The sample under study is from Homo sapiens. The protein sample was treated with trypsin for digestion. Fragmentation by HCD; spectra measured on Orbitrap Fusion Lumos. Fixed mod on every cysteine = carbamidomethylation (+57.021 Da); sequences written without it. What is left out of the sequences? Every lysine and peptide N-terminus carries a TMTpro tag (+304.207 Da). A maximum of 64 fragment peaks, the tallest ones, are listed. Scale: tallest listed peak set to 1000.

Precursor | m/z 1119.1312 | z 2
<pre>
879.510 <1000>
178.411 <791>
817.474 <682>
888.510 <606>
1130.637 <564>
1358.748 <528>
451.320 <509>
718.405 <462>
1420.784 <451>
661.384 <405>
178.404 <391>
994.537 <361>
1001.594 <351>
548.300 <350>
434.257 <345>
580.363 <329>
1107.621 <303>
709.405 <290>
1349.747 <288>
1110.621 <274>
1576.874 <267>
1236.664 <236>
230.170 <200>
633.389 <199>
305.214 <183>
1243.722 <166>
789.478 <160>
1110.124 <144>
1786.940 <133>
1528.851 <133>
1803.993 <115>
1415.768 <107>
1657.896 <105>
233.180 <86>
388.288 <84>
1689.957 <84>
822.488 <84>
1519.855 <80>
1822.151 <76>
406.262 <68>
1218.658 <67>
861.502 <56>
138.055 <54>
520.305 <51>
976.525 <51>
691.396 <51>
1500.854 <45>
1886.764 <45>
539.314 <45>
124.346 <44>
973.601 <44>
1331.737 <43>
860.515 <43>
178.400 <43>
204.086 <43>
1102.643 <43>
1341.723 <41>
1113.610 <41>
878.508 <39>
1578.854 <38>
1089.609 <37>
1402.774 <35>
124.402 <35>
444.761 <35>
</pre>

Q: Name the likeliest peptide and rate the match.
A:
  ENLGVALEIDGLEEK [very strong]

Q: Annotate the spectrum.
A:
305.21,intact tag
406.26,a1
434.26,b1
451.32,y1
520.31,a2
548.30,b2
580.36,y2
633.39,a3
661.38,b3
691.40,y3-H2O
709.41,y3
718.41,b4
789.48,a5
817.47,b5
822.49,y4
860.52,a6
861.50,y5-H2O
879.51,y5
888.51,b6
973.60,a7
976.53,y6-H2O
994.54,y6
1001.59,b7
1089.61,y7-H2O
1102.64,a8
1107.62,y7
1110.12,parent-H2O++
1110.62,parent-NH3++
1113.61,b8-NH3
1130.64,b8
1218.66,y8-H2O
1236.66,y8
1243.72,b9
1331.74,y9-H2O
1341.72,b10-NH3
1349.75,y9
1358.75,b10
1402.77,y10-H2O
1415.77,b11
1420.78,y10
1500.85,a12
1519.86,y11
1528.85,b12
1576.87,y12
1657.90,b13
1689.96,y13
1786.94,b14
1803.99,y14

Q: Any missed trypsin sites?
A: None were missed.

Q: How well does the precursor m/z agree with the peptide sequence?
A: theoretical_mz=1119.1297; error=+1.4 ppm.